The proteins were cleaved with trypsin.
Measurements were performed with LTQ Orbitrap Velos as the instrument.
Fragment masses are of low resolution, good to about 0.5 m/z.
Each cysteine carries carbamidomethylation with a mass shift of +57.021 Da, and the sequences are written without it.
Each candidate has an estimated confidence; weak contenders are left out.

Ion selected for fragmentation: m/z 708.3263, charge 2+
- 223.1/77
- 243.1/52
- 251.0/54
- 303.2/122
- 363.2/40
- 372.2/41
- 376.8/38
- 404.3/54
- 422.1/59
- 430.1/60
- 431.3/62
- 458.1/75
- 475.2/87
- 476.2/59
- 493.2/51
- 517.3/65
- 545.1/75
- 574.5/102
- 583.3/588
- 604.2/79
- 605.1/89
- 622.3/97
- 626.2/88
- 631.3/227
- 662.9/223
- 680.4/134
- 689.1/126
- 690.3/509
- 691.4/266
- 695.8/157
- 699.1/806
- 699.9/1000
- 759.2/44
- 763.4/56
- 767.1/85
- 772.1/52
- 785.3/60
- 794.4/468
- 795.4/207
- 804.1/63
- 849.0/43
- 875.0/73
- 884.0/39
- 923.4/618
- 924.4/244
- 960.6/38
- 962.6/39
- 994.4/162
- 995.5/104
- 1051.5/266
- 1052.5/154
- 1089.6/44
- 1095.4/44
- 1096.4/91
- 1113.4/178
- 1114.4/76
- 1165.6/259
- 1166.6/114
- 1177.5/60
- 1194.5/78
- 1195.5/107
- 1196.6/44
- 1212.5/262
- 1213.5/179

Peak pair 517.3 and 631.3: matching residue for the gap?
Difference 114.0, in line with asparagine (N) (residue mass 114.0).

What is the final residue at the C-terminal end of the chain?
Lysine, symbol K.

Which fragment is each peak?
- 303.2: y3
- 517.3: y5
- 631.3: y6
- 794.4: y7
- 923.4: y8
- 994.4: y9
- 1051.5: y10
- 1165.6: y11
- 583.3: y11++
- 251.0: b2
- 422.1: b4
- 493.2: b5
- 622.3: b6
- 785.3: b7
- 1113.4: b10
- 1212.5: b11
- 574.5: y11-H2O++
- 404.3: b4-H2O
- 475.2: b5-H2O
- 604.2: b6-H2O
- 605.1: b6-NH3
- 1095.4: b10-H2O
- 1096.4: b10-NH3
- 1194.5: b11-H2O
- 1195.5: b11-NH3
- 223.1: a2
- 699.1: precursor-H2O++
- 795.4: y7 iso1
- 924.4: y8 iso1
- 995.5: y9 iso1
- 1052.5: y10 iso1
- 1114.4: b10 iso1
- 1166.6: y11 iso1
- 1196.6: b11-NH3 iso1
- 1213.5: b11 iso1

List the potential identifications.
SYNGAEYNDVVGK - 99%

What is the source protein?
Flowering time control protein FPA (FPA, Q8LPQ9), residues 333 to 345 (other genes whose proteins hold it: 3).